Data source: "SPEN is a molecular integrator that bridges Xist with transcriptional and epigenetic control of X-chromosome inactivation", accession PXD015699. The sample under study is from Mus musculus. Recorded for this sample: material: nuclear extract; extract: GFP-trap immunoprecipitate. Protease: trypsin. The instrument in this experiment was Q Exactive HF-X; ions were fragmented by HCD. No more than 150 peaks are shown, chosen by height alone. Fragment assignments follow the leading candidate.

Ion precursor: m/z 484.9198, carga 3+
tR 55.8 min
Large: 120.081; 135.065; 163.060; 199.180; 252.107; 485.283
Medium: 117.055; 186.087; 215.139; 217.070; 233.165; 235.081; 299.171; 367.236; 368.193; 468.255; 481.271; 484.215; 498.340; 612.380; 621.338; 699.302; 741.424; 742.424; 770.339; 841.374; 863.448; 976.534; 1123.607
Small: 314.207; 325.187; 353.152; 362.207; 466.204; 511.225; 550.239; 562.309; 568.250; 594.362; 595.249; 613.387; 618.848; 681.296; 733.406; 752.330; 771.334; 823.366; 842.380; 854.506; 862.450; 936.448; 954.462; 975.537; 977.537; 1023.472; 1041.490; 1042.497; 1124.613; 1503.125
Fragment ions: 699.302 y7, 770.339 y8 +A, 841.374 y9 +A, 954.462 y10 +L, 1041.490 y11 +S, 186.087 b2 +AN, 299.171 b3 +L, 612.380 b6 +LSL, 466.204 y5-H2O, 595.249 y6-NH3, 681.296 y7-H2O, 752.330 y8-H2O, 823.366 y9-H2O, 936.448 y10-H2O, 1023.472 y11-H2O, 481.271 b5-H2O, 594.362 b6-H2O, 613.387 b6 M+1, 842.380 y9 M+1, 1042.497 y11 M+1
Peptide call: ANLLSLAASQHSGPS (0.99)
Modifications: none
Elemental formula: C61H101N19O22
Theoretical neutral mass: 1451.7369 Da
Mass error: +0.5 ppm
Intensity explained: 15%
Cleavages seen: 7 of 14
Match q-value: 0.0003
Source protein: Kinesin-like protein KIF22 (Kif22, Q3V300)
Location: 646-660
Taxon: Mus musculus
Order taken from the database: A1-N2, S9-S15